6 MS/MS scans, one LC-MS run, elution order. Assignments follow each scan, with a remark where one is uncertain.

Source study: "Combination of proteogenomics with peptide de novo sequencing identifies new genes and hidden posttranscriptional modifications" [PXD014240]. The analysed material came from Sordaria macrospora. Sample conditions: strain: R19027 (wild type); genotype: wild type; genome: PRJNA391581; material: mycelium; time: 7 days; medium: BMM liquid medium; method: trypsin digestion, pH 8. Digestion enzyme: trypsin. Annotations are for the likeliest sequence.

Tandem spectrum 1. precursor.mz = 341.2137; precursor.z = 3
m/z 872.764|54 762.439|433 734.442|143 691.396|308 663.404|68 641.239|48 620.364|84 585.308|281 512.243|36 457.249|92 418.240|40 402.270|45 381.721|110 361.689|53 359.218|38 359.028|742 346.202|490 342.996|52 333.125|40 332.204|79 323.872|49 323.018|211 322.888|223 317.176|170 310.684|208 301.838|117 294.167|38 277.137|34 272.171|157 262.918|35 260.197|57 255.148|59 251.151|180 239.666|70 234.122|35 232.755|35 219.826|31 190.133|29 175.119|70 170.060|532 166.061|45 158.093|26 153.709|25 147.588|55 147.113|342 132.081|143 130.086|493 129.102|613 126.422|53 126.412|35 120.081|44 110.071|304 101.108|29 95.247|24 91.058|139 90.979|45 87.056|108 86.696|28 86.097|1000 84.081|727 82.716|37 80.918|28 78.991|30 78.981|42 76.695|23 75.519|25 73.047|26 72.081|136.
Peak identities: {"y1": 147.113, "y2": 260.197, "y4": 402.270, "b2": 294.167, "b2^2": 147.588, "b5": 620.364, "b5^2": 310.684, "b6": 691.396, "b6^2": 346.202, "b7": 762.439, "b7^2": 381.721, "y1-18": 129.102, "y1-17": 130.086, "b2-17": 277.137, "a6": 663.404, "a7": 734.442, "V immonium": 72.081, "K-17 immonium": 84.081, "L/I immonium": 86.097, "N immonium": 87.056, "K immonium": 101.108, "H immonium": 110.071}
Call: HRLVNAALK (prob. 99%)
Mods: none | Matched intensity: 57%

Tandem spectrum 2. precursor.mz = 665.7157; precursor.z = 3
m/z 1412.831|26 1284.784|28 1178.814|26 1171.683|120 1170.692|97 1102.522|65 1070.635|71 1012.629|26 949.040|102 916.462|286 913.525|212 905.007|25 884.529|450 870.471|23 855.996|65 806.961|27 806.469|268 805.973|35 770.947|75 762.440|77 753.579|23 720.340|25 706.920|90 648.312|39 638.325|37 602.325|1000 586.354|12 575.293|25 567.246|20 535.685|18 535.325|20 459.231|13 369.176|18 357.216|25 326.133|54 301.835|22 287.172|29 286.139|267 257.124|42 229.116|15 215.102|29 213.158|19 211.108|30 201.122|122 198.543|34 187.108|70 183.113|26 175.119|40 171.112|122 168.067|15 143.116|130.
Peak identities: {"y1": 175.119, "y8": 884.529, "y9": 1012.629, "y10^2": 535.325, "y11": 1170.692, "y16^2": 805.973, "b2": 171.112, "b3": 286.139, "a2": 143.116, "int. AQG": 257.124, "int. TGK": 287.172}
Call: VADVAQGAITGKPASVNKLR (prob. 90%)
Mods: none | Matched intensity: 28%

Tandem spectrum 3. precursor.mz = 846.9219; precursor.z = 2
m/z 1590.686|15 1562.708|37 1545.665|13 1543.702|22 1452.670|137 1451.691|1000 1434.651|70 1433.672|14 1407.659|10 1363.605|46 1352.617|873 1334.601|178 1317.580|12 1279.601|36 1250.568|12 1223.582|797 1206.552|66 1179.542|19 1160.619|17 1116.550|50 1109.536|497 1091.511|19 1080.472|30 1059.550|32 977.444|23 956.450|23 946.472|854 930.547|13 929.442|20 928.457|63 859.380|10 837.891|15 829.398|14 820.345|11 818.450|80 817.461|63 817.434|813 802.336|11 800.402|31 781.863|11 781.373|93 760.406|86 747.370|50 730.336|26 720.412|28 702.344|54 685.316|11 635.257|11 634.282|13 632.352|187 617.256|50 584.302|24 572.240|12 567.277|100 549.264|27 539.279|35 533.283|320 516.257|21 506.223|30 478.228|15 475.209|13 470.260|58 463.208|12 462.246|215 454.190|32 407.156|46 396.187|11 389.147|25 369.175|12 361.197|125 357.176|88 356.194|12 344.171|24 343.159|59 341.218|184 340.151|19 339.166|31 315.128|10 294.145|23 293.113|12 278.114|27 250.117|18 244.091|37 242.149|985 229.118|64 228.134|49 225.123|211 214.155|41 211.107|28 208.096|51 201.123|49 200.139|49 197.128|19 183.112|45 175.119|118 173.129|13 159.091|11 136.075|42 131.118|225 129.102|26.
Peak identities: {"y1": 175.119, "y2": 361.197, "y3": 462.246, "y4": 533.283, "y5": 632.352, "y6": 760.406, "y7": 817.434, "y8": 946.472, "y9": 1109.536, "y10": 1223.582, "y11": 1352.617, "y12": 1451.691, "b2": 242.149, "b3": 341.218, "b4": 470.260, "b5": 584.302, "b6": 747.370, "y2-17": 344.171, "y4-17": 516.257, "y7-17": 800.402, "y8-18": 928.457, "y8-17": 929.442, "y10-17": 1206.552, "y11-18": 1334.601, "y12-18": 1433.672, "y12-17": 1434.651, "y13-17": 1562.708, "y13-18^2": 781.373, "y13-17^2": 781.863, "b2-17": 225.123, "b5-17": 567.277, "b6-17": 730.336, "b7-17": 859.380, "a2": 214.155, "int. QV-28": 200.139, "int. VE-28": 201.123, "int. VE-18": 211.107, "int. QV": 228.134, "int. VE": 229.118, "int. EN": 244.091, "int. NY-28": 250.117, "int. NY": 278.114, "int. YE": 293.113, "int. QVE-18": 339.166, "int. VEN": 343.159, "int. GQVA": 356.194, "int. QVE": 357.176, "int. ENY-18": 389.147, "int. ENY": 407.156, "int. VENY": 506.223, "Y immonium": 136.075, "W immonium": 159.091}
Call: IQVENYEGQVATWR (prob. 99%)
Mods: none | Matched intensity: 86%
Likely also present: QEGVYGPDSLAIGC(cam)AR, 2+, precursor 846.90. Ions: b3 315.128, y4 463.208, b6 634.282, y11 1116.550, y12 1279.601

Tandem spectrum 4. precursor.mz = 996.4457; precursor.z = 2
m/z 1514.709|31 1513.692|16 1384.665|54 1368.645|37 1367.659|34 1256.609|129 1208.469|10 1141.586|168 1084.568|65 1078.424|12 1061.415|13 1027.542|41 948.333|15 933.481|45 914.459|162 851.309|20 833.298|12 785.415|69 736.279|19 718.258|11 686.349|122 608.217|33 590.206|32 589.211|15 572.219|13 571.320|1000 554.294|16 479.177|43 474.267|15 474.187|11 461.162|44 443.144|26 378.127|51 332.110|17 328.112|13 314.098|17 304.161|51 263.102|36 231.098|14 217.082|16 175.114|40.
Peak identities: {"y2": 304.161, "y4": 474.267, "y5": 571.320, "y6": 686.349, "y7": 785.415, "y8": 914.459, "y9": 1027.542, "y10": 1084.568, "y11": 1141.586, "y12": 1256.609, "y13": 1384.665, "b2": 263.102, "b3": 378.127, "b4": 479.177, "b5": 608.217, "b6": 736.279, "b7": 851.309, "b10": 1078.424, "y5-17": 554.294, "b4-18": 461.162, "b5-18": 590.206, "b7-18": 833.298, "b10-17": 1061.415, "int. DT": 217.082, "int. TE": 231.098, "int. DDT-18": 314.098, "int. DDT": 332.110}
Call: FDDTEQDGGIEVDPGIER (prob. 99%)
Mods: none | Matched intensity: 88%

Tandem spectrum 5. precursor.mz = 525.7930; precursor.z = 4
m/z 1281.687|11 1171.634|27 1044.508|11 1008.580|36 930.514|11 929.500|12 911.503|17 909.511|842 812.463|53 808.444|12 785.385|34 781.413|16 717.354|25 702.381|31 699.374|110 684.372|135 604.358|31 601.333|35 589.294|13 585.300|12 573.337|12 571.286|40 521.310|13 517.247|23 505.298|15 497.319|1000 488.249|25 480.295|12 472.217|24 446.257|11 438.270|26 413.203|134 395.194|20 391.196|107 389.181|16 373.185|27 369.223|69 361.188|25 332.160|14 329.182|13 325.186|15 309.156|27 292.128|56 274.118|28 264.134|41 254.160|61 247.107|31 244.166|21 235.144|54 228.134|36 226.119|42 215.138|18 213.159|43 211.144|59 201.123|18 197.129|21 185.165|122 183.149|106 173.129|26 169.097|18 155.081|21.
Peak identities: {"y2": 244.166, "y4": 497.319, "y6": 699.374, "y7": 812.463, "y8": 909.511, "y9": 1008.580, "y10": 1171.634, "b2": 213.159, "b5": 438.270, "b6": 601.333, "b7": 702.381, "b9": 929.500, "y4-17": 480.295, "y8-18^2": 446.257, "y11-18": 1281.687, "b7-18": 684.372, "b9-18": 911.503, "a2": 185.165, "a6": 573.337, "int. GP": 155.081, "int. PA": 169.097, "int. TV-28": 173.129, "int. PL-28": 183.149, "int. VP": 197.129, "int. TV": 201.123, "int. PL": 211.144, "int. GPA": 226.119, "int. VQ": 228.134, "int. PR": 254.160, "int. QY-28": 264.134, "int. QY": 292.128, "int. VGPA": 325.186, "int. TVQ": 329.182, "int. PAY": 332.160, "int. GPAY": 389.181, "int. VQY": 391.196, "int. PLSD": 413.203, "int. QYVP": 488.249}
Call: IVGPAYTVQYVPLSDPRPK (prob. 99%)
Mods: none | Matched intensity: 85%

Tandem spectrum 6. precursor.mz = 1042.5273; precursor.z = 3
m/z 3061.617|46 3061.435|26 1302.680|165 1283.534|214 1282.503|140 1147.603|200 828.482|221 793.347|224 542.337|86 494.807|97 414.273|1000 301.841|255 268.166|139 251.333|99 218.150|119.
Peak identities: {"y2": 218.150, "y4": 414.273, "y8": 828.482, "y13": 1302.680, "b7": 793.347, "int. PVA": 268.166, "int. PLIFA": 542.337}
Call: QYSPM(ox)AVNEM(ox)VPLIFAGVNGFLDSVPVAK (prob. 60%)